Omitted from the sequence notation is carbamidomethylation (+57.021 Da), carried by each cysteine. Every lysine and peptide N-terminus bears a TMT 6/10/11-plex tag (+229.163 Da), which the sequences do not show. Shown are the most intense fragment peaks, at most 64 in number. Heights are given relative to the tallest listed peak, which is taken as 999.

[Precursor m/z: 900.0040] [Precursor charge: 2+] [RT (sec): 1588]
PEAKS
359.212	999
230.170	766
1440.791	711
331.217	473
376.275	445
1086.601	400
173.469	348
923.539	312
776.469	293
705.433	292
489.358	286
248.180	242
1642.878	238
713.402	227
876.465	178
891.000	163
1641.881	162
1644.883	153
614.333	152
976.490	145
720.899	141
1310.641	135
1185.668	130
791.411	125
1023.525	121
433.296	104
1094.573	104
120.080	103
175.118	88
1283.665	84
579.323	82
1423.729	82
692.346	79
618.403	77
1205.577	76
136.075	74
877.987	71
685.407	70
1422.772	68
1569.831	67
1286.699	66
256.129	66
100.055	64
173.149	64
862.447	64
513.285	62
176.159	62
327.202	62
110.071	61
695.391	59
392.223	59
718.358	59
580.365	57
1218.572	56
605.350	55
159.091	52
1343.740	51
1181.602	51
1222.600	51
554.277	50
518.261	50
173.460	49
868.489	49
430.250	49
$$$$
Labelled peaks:
- y1 +K, 376.275
- y2 +L, 489.358
- y3 +E, 618.403
- y4 +S, 705.433
- y5 +A, 776.469
- y6 +F, 923.539
- y7 +Y, 1086.601
- y8 +V, 1185.668
- y10 +GT, 1343.740
- y11 +P, 1440.791
- y11^2, 720.899
- b1 +E, 359.212
- b3 +PG, 513.285
- b4 +T, 614.333
- b5 +V, 713.402
- b6 +Y, 876.465
- b7 +F, 1023.525
- b8 +A, 1094.573
- b9 +S, 1181.602
- b10 +E, 1310.641
- b11 +L, 1423.729
- y11-H2O, 1422.772
- b5-H2O, 695.391
- a1, 331.217
- a5, 685.407
- precursor-H2O^2, 891.000
- internal PGT, 256.129
- internal PGTVY, 518.261
- Imm-F, 120.080
- Imm-Y, 136.075
- tag ion, 230.170
Proposed sequence: EPGTVYFASELK, probability 99%
Modified residues: only the fixed ones
Formula: C78[13C]8H133N15[15N]2O24
Calculated monoisotopic mass: 1797.9918 Da
Mass error: +0.9 ppm
Bonds covered: 11 of 11
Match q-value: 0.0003
Residues the ladder does not order: none

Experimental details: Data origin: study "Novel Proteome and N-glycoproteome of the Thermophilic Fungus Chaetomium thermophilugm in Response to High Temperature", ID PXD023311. The sample under study is from Thermochaetoides thermophila. Sample conditions: strain: CGMCC 3.17990; material: mycelium; medium: CCM medium; time: 3 days growth; temperature: 30, 50 and 55 °C mixed in one TMT set; fraction: 1. The proteins underwent trypsin digestion. Instrument and fragmentation method: Q Exactive Plus, HCD.